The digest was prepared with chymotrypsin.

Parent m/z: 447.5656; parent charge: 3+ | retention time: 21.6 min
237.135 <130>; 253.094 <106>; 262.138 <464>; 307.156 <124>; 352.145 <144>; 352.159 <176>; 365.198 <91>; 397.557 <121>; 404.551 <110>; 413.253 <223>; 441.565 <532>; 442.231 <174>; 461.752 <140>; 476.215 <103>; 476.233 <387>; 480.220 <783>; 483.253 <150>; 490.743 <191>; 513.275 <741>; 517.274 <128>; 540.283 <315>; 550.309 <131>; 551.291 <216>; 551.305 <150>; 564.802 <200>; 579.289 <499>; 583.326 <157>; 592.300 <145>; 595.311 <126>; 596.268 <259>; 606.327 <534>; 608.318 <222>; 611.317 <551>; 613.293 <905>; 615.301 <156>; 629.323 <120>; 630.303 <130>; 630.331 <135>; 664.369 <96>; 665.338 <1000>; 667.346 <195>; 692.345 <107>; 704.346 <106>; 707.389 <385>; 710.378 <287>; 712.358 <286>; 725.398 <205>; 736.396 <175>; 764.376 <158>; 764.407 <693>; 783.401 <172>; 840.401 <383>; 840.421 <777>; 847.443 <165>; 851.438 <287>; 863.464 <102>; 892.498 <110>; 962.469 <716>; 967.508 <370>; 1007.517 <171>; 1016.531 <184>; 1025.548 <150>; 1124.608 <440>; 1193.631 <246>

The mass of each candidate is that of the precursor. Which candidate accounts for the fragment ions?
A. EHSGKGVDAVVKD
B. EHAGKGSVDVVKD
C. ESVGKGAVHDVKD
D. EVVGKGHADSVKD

C

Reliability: secure, 99%
Annotated peaks: 237.14 -> internal VH; 253.09 -> internal HD; 262.14 -> y2; 307.16 -> y5++; 352.16 -> internal VHD; 404.55 -> y12+++; 441.57 -> prec-H2O+++; 476.23 -> y4; 483.25 -> b5-H2O; 490.74 -> b10++; 513.28 -> y10++; 540.28 -> b11++; 595.31 -> b12-H2O++; 596.27 -> y5-NH3; 606.33 -> y12++; 611.32 -> b7-H2O; 613.29 -> y5; 629.32 -> b7; 710.38 -> b8-H2O; 712.36 -> y6; 783.40 -> y7; 840.42 -> y8; 847.44 -> b9-H2O; 962.47 -> b10-H2O; 1007.52 -> y10-H2O; 1025.55 -> y10; 1124.61 -> y11; 1193.63 -> y12-H2O